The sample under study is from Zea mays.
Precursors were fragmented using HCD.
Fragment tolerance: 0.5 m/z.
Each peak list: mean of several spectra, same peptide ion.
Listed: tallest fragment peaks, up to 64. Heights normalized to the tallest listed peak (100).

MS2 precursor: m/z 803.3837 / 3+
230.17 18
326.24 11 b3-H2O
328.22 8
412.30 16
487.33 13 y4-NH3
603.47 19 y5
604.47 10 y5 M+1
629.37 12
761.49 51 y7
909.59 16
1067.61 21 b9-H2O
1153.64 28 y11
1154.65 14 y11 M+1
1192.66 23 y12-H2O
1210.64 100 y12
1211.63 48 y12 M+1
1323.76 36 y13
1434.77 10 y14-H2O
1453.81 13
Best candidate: NNDLEELQELGSGTFGTVYHGK (0.60); alternatively none of these (0.40)